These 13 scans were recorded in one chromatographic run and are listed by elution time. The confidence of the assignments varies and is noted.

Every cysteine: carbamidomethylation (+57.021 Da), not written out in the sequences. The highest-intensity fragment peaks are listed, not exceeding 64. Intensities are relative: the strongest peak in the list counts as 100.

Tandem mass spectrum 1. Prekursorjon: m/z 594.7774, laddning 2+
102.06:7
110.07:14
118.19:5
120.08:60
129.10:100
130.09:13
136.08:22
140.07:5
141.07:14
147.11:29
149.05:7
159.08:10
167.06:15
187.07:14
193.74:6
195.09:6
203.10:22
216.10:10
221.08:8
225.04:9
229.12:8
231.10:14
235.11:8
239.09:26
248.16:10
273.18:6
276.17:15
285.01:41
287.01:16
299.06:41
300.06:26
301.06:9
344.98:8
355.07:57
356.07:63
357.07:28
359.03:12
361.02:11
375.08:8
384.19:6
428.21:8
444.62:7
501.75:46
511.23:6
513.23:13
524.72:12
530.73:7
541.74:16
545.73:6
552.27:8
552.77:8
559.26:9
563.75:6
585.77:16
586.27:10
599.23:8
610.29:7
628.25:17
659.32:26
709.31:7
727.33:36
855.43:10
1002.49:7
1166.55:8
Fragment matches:
* 120.08 = imm. F
* 129.10 = y1-18
* 130.09 = y1-17
* 147.11 = y1
* 159.08 = a2
* 187.07 = b2
* 248.16 = y2
* 428.21 = y7^2
* 501.75 = y8^2
* 513.23 = y4
* 559.26 = y9^2
* 585.77 = precursor-18^2
* 586.27 = precursor-17^2
* 628.25 = y5
* 709.31 = y6-18
* 727.33 = y6
* 855.43 = y7
* 1002.49 = y8
Match: ADFKVDENTK + a sodium ion in place of a proton (+21.982 Da) (site open) [0.90]
Species: Salmo salar
Observed mass: 1187.540 Da

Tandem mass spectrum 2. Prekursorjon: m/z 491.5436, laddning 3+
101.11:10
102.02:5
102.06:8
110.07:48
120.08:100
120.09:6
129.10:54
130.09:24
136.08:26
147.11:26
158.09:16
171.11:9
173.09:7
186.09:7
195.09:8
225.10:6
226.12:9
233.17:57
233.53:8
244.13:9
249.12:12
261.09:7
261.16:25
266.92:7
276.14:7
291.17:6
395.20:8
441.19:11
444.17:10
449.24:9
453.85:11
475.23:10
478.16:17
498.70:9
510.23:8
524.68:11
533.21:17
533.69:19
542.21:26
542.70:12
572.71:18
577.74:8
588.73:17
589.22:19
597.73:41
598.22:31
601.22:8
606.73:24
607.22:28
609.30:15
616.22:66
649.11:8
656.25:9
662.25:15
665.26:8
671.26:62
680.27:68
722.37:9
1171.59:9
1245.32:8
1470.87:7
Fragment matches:
* 101.11 = imm. K
* 102.06 = imm. E
* 110.07 = imm. H
* 120.08 = imm. F
* 129.10 = y1-18
* 130.09 = y1-17
* 147.11 = y1
* 171.11 = internal-AV
* 173.09 = y4-17^2
* 225.10 = internal-HS
* 233.17 = a2
* 261.16 = b2
* 291.17 = y3
* 449.24 = y5
* 453.85 = y12^3
* 533.21 = y10-18^2
* 542.21 = y10^2
* 597.73 = y11-18^2
* 598.22 = y11-17^2
* 606.73 = y11^2
* 671.26 = y12-18^2
* 680.27 = y12^2
Match: IFECAVEHSAGSK with a calcium ion in place of two protons (+37.947 Da) (unlocalised) [0.85]; or other [0.15]
Observed mass: 1471.609 Da

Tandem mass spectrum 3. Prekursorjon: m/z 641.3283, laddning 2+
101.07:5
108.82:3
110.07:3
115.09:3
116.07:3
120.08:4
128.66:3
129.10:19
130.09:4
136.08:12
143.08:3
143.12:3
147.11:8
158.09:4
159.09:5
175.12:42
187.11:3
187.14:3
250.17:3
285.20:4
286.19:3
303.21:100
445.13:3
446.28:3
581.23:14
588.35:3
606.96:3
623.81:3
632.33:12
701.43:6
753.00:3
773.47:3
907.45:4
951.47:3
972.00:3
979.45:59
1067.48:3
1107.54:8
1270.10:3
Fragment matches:
* 158.09 = y1-17
* 159.09 = imm. W
* 175.12 = y1
* 285.20 = y2-18
* 286.19 = y2-17
* 303.21 = y2
* 581.23 = b4
* 588.35 = y5
* 632.33 = precursor-18^2
* 701.43 = y6
* 979.45 = b8
* 1107.54 = b9
Match: KWEDIGLDKR with a sodium ion in place of a proton (+21.982 Da); the site is not settled [0.40]; or other [0.60]
Observed mass: 1280.642 Da

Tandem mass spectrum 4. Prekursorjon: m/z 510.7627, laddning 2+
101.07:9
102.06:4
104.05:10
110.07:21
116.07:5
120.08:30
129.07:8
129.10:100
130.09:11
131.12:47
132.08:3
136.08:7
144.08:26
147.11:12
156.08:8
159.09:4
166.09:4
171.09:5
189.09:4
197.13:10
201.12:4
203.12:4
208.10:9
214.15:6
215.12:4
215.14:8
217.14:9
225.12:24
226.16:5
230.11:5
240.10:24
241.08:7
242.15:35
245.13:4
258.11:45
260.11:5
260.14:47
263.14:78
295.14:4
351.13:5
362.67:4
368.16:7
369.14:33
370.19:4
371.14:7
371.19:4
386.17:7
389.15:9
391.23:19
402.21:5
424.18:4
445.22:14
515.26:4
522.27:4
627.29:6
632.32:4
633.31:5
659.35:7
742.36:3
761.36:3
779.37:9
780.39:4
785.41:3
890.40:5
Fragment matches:
* 101.07 = imm. Q
* 102.06 = imm. E
* 104.05 = imm. M
* 120.08 = imm. F
* 166.09 = y1
* 214.15 = a2
* 225.12 = b2-17
* 242.15 = b2
* 245.13 = y2-18
* 263.14 = y2
* 368.16 = internal-QEQ-18
* 371.14 = internal-EQM-18
* 386.17 = internal-QEQ
* 389.15 = internal-EQM
* 391.23 = y3
* 445.22 = y7-18^2
* 522.27 = y4
* 633.31 = y5-17
* 761.36 = y6-18
* 890.40 = y7-17
Match: IQEQMKPF [0.99]
Calculated mass: 1019.5110 Da
Mass error: -0.2 ppm
Explained intensity: 34%
Species: Salmo salar
Observed mass: 1019.511 Da

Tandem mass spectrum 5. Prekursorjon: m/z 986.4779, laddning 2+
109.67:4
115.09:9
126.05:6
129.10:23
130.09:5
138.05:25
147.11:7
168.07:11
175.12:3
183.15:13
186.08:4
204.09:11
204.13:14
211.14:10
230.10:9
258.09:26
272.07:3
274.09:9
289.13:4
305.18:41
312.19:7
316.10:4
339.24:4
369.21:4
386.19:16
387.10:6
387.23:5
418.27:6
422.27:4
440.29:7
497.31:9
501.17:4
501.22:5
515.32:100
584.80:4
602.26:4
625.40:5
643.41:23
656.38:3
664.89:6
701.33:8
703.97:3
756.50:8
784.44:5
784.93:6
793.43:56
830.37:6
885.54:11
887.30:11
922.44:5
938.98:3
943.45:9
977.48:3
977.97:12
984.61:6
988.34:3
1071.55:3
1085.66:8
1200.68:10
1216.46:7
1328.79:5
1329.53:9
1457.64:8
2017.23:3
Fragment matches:
* 129.10 = y1-18
* 130.09 = y1-17
* 147.11 = y1
* 183.15 = internal-PI-28
* 204.13 = y2
* 211.14 = internal-PI
* 230.10 = internal-PC-28
* 258.09 = internal-PC
* 272.07 = b2
* 289.13 = internal-CK
* 305.18 = y3
* 312.19 = internal-PIT
* 339.24 = internal-IKP
* 369.21 = internal-PITG
* 386.19 = internal-PCK
* 387.10 = b3
* 418.27 = y4
* 440.29 = internal-KPIT
* 497.31 = y5-18
* 515.32 = y5
* 602.26 = internal-PCKDT
* 625.40 = y6-18
* 643.41 = y6
* 656.38 = y12-17^2
* 664.89 = y12^2
* 701.33 = internal-PCKDTV
* 756.50 = y7
* 784.44 = y14-18^2
* 784.93 = y14-17^2
* 793.43 = y14^2
* 885.54 = y8
* 887.30 = b7
* 977.48 = precursor-18^2
* 977.97 = precursor-17^2
* 984.61 = y9
* 988.34 = b8
* 1085.66 = y10
* 1200.68 = y11
* 1216.46 = b10
* 1328.79 = y12
* 1329.53 = b11
* 1457.64 = b12
Match: CQ[Ammonia-loss]DPCKDTVEIKPITGK [0.75]; or other [0.25]
Observed mass: 1970.941 Da

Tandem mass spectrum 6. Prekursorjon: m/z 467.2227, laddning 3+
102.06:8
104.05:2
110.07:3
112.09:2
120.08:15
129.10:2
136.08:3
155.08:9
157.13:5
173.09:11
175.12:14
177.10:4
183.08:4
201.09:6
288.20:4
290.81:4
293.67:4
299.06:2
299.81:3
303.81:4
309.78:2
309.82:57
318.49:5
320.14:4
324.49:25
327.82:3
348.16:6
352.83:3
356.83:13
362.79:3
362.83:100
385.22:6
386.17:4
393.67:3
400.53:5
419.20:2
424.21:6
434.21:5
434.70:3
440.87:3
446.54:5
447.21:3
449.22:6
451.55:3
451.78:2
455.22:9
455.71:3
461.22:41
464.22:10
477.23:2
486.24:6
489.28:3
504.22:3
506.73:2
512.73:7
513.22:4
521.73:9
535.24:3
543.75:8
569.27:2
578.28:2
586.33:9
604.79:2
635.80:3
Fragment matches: -
Match: not identified
Observed mass: 1398.646 Da

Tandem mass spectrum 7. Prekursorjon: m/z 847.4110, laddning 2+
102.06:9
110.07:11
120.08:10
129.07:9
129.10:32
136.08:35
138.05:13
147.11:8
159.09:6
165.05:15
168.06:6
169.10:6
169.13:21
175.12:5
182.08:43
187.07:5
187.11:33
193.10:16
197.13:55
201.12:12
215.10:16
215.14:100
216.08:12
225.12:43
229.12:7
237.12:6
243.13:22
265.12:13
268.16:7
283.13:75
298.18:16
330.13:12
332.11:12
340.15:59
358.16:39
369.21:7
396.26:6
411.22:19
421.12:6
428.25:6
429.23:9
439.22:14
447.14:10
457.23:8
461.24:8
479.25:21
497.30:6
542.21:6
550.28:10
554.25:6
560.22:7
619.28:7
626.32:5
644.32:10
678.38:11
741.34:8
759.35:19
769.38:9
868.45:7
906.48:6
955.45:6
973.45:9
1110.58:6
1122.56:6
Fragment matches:
* 102.06 = a1
* 136.08 = imm. Y
* 169.10 = internal-AP
* 169.13 = internal-PV-28
* 182.08 = y1
* 197.13 = internal-PV
* 201.12 = internal-VT
* 215.14 = a2
* 225.12 = b2-18
* 229.12 = internal-ID
* 243.13 = b2
* 265.12 = y2-18
* 268.16 = internal-APV
* 283.13 = y2
* 298.18 = internal-PVT
* 330.13 = internal-DVD
* 332.11 = internal-DSE
* 340.15 = b3-18
* 358.16 = b3
* 369.21 = internal-APVT
* 396.26 = internal-KAPV
* 428.25 = internal-DLKA
* 429.23 = a4
* 439.22 = b4-18
* 447.14 = internal-DSED
* 457.23 = b4
* 461.24 = y4-18
* 479.25 = y4
* 550.28 = y5
* 554.25 = b5-18
* 678.38 = y6
* 906.48 = y8
* 1122.56 = y10
Match: EIDVDSEDLKAPVTY [0.99]
Calculated mass: 1692.8094 Da
Mass error: -1.2 ppm
Explained intensity: 68%
Species: Salmo salar
Observed mass: 1692.807 Da

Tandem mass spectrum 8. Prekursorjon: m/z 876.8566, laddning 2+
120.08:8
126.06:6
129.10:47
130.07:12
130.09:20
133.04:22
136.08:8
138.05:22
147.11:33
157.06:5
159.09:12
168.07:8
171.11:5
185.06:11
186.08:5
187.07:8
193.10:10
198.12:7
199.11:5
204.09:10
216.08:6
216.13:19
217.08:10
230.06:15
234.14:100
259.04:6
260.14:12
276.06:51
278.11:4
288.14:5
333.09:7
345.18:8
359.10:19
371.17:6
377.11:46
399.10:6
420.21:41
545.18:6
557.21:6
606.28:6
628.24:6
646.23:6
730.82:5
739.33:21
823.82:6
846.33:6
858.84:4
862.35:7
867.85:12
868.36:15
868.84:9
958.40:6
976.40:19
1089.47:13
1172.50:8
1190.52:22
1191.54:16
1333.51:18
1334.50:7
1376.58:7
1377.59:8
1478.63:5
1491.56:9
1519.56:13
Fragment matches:
* 120.08 = imm. F
* 129.10 = y1-18
* 130.09 = y1-17
* 133.04 = a1
* 147.11 = y1
* 159.09 = imm. W
* 187.07 = internal-GE
* 216.13 = y2-18
* 217.08 = internal-DT
* 234.14 = y2
* 260.14 = internal-TW-28
* 276.06 = b2
* 288.14 = internal-TW
* 345.18 = y3-18
* 359.10 = b3-18
* 377.11 = b3
* 420.21 = y4
* 545.18 = b4-18
* 557.21 = y5
* 628.24 = y6
* 646.23 = b5-18
* 730.82 = y13-17^2
* 739.33 = y13^2
* 862.35 = y8
* 867.85 = precursor-18^2
* 868.36 = precursor-17^2
* 958.40 = y9-18
* 976.40 = y9
* 1089.47 = y10
* 1172.50 = y11-18
* 1190.52 = y11
* 1333.51 = b11
* 1519.56 = b13
Match: CDTWTINSFADGESK with a sodium ion in place of a proton (+21.982 Da); the site is not settled [0.90]
Observed mass: 1751.699 Da

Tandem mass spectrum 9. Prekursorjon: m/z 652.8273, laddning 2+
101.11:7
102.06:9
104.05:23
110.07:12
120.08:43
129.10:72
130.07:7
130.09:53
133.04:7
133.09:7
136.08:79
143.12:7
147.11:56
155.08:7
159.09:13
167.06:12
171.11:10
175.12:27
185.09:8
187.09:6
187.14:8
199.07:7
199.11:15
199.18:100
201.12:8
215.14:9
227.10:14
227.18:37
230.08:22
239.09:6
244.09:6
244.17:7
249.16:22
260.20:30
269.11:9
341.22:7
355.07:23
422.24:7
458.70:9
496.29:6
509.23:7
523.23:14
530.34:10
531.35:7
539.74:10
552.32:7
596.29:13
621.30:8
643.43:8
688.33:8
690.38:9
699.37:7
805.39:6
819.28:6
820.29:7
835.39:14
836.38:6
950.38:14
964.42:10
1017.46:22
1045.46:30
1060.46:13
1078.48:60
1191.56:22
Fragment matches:
* 101.11 = imm. K
* 102.06 = imm. E
* 120.08 = imm. F
* 129.10 = y1-18
* 130.09 = y1-17
* 136.08 = imm. Y
* 147.11 = y1
* 199.18 = a2
* 227.18 = b2
* 260.20 = y2
* 341.22 = b3
* 539.74 = y8^2
* 596.29 = y9^2
* 688.33 = y5
* 835.39 = y6
* 964.42 = y7
* 1017.46 = a8
* 1045.46 = b8
* 1060.46 = y8-18
* 1078.48 = y8
* 1191.56 = y9
Match: ILNEFYNELK, carrying a sodium ion in place of a proton (+21.982 Da) at an undetermined site [0.90]
Species: Salmo salar
Observed mass: 1303.640 Da

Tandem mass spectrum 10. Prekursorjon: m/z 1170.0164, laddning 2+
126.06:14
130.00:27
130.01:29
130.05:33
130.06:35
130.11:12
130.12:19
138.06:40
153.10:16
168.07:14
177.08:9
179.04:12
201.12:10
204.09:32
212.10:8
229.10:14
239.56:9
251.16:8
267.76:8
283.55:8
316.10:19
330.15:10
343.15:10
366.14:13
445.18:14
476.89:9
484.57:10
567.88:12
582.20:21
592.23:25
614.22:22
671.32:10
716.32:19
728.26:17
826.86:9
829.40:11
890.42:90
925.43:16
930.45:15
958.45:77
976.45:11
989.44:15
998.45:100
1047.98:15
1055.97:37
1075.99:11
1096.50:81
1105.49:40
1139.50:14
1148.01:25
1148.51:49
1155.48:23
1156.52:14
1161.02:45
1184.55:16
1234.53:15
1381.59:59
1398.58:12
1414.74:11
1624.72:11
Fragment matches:
* 130.05 = y1-18
* 201.12 = a2
* 212.10 = internal-NP
* 229.10 = internal-PM
* 330.15 = internal-PMT
* 614.22 = y5
* 716.32 = b6
* 728.26 = y6
* 829.40 = b7
* 890.42 = y15^2
* 958.45 = b8
* 989.44 = y17-18^2
* 998.45 = y17^2
* 1055.97 = y18^2
* 1096.50 = b19^2
* 1155.48 = y10
* 1161.02 = precursor-18^2
* 1184.55 = b10
* 1381.59 = y12
Match: VEDTDRLEPEVSQLNPMTDE, carrying a sodium ion in place of a proton (+21.982 Da) at an undetermined site [0.90]
Species: Salmo salar
Observed mass: 2338.018 Da

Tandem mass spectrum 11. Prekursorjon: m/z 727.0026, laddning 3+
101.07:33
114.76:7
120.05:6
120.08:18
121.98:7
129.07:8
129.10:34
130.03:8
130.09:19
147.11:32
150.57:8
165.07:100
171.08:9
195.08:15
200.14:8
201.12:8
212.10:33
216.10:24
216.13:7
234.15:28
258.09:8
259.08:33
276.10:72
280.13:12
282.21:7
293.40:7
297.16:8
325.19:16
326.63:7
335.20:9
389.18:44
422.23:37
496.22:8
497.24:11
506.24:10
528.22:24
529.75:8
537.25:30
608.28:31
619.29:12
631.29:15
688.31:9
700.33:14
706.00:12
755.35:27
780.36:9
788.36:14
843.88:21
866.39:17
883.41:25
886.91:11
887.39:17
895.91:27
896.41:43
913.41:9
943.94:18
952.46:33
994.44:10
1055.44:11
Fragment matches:
* 101.07 = imm. Q
* 120.05 = a1
* 120.08 = imm. F
* 129.10 = y1-18
* 130.09 = y1-17
* 147.11 = y1
* 201.12 = internal-LS
* 212.10 = b2-64
* 216.10 = internal-SQ
* 216.13 = y2-18
* 234.15 = y2
* 258.09 = b2-18
* 259.08 = b2-17
* 276.10 = b2
* 325.19 = b3-64
* 335.20 = y3
* 389.18 = b3
* 422.23 = y4
* 497.24 = y9-18^2
* 506.24 = y9^2
* 537.25 = y5
* 608.28 = y6
* 688.31 = y12^2
* 755.35 = y7
* 788.36 = y14^2
* 843.88 = y15-17^2
* 866.39 = y8-17
* 883.41 = y8
* 886.91 = y16-18^2
* 887.39 = y16-17^2
* 895.91 = y16^2
* 896.41 = y16^2 isotope
* 943.94 = y17-17^2
* 952.46 = y17^2
* 994.44 = y9-17
* 1055.44 = b9
Match: M[Oxidation]QLSQSLDNLQQFADSTSK plus a sodium ion in place of a proton (+21.982 Da), site not determined [0.90]
Observed mass: 2177.986 Da

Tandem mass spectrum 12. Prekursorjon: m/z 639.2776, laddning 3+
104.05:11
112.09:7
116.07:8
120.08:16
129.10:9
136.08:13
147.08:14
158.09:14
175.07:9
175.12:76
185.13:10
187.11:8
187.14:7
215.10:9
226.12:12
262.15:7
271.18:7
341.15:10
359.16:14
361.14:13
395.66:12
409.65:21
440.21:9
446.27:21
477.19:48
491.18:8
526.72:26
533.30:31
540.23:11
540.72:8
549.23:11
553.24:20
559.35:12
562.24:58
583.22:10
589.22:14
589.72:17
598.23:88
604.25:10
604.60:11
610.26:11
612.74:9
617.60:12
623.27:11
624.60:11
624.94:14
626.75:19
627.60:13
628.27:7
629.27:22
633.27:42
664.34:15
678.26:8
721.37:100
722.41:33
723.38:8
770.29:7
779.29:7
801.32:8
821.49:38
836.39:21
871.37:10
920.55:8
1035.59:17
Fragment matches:
* 104.05 = imm. M
* 112.09 = imm. R-17
* 136.08 = imm. Y
* 147.08 = a2
* 158.09 = y1-17
* 175.07 = b2
* 175.12 = y1
* 271.18 = y2-17
* 446.27 = y4
* 533.30 = y5
* 610.26 = y16^3
* 633.27 = precursor-18^3
* 664.34 = y6
* 721.37 = y7
Match: SSNTIYNYVDGMSSALR, carrying a calcium ion in place of two protons (+37.947 Da) at an undetermined site [0.40]; or other [0.60]
Observed mass: 1914.811 Da

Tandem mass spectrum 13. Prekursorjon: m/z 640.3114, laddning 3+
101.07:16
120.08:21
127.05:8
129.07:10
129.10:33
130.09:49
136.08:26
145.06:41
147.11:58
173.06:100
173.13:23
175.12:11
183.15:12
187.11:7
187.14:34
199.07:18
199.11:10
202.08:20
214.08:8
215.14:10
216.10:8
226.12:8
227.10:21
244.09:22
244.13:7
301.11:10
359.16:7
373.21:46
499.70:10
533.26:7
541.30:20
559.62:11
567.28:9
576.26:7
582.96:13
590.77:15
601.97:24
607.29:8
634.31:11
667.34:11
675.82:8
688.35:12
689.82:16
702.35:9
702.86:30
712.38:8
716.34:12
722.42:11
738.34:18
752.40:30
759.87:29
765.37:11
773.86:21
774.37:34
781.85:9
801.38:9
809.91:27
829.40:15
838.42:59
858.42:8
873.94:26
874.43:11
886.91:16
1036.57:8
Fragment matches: -
Match: no confident match
Observed mass: 1917.912 Da

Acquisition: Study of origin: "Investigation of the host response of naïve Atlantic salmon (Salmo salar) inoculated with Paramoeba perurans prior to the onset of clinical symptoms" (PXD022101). Material from Salmo salar was analysed. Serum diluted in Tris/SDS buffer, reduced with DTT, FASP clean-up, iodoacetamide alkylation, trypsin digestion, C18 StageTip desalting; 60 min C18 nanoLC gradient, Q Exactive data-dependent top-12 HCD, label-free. Sample details: material: blood serum. For digestion, trypsin was used. Acquisition: HCD on Q Exactive.